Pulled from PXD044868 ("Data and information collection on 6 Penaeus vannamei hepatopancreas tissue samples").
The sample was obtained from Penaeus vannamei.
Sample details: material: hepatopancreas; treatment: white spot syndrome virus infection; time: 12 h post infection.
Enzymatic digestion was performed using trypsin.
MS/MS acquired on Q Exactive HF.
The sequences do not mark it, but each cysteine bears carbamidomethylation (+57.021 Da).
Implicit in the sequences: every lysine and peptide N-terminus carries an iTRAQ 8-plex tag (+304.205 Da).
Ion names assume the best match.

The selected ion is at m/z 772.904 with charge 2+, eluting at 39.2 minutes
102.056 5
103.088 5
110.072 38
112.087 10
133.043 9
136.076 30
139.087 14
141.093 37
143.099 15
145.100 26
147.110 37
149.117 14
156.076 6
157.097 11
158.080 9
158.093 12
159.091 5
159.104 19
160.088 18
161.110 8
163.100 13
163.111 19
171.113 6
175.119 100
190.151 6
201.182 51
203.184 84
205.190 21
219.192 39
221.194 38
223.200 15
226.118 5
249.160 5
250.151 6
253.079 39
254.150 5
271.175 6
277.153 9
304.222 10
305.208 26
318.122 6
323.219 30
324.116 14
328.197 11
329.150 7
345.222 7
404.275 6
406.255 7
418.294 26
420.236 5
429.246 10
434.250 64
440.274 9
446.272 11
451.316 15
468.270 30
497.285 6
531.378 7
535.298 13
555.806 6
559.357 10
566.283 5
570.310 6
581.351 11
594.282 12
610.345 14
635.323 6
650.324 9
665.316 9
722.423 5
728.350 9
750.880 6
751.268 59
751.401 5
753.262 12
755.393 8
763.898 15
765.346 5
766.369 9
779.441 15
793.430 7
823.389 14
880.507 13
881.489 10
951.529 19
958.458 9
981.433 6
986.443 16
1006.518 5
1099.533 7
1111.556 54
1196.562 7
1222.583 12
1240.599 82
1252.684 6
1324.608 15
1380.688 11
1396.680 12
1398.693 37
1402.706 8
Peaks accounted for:
m/z 175.119: y1 +R
m/z 345.222: y3 +GL
m/z 446.272: y4 +T
m/z 559.357: y5 +L
m/z 722.423: y6 +Y
m/z 779.441: y7 +G
m/z 951.529: y9 +AT
m/z 1111.556: y10 +C
m/z 434.250: b1 +E
m/z 594.282: b2 +C
m/z 665.316: b3 +A
m/z 766.369: b4 +T
m/z 823.389: b5 +G
m/z 986.443: b6 +Y
m/z 1099.533: b7 +L
m/z 158.093: y1-NH3
m/z 271.175: y2-NH3
m/z 328.197: y3-NH3
m/z 429.246: y4-NH3
m/z 406.255: a1
m/z 566.283: a2
m/z 958.458: a6
m/z 763.898: precursor-H2O²⁺
m/z 102.056: imm. E
m/z 112.087: imm. R-NH3
m/z 133.043: imm. C(cam)
m/z 136.076: imm. Y
First choice: ECATGYLTGLR
Chance of being right: 99%
Alternative assignments: none found
Modifications: only the fixed ones
Share of listed intensity explained: 28%
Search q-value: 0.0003
Protein: Vitelline membrane outer layer protein I-like protein (C7M84_002579, A0A3R7P8T0)
Position in protein: 114-124
Observed mass: 1543.793 Da